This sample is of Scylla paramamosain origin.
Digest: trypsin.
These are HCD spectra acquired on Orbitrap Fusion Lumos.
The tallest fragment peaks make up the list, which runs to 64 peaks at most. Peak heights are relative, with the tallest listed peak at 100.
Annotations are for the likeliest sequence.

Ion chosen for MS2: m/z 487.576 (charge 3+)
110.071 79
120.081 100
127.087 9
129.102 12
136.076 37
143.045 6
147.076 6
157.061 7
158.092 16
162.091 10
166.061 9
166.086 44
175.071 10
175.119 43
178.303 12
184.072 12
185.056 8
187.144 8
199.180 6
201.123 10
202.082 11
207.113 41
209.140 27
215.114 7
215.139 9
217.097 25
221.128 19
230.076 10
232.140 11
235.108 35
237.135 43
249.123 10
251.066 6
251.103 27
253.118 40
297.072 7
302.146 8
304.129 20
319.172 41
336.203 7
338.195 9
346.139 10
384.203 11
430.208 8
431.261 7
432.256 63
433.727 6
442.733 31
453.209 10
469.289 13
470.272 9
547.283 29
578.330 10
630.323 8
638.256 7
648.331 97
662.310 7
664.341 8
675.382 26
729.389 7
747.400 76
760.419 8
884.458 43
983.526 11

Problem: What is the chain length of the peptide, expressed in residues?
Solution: Peptide length = 13 residues.

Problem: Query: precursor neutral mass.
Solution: Computed: 1459.706 Da. Method: (m/z − 1.00728) × 3.

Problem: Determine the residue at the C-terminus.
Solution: Arginine, symbol R.

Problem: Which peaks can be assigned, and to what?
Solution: y1 175.119; y2 232.140; y3 319.172; y4 432.256; y5 547.283; y6 648.331; y7 747.400; y8 884.458; y8²⁺ 442.733; y9 983.526; b2 230.076; y1-NH3 158.092; y2-NH3 215.114; y3-NH3 302.146; y6-H2O 630.323; y7-H2O 729.389; y8-H2O²⁺ 433.727; a2 202.082; int VT 201.123; int VH-CO 209.140; int TF-CO 221.128; int VH 237.135; int TF 249.123; int VHV 336.203; int FVH 384.203; int HVTD 453.209; imm. H 110.071; imm. F 120.081

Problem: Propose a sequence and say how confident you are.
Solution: NDTFVHVTDLSGR - 0.99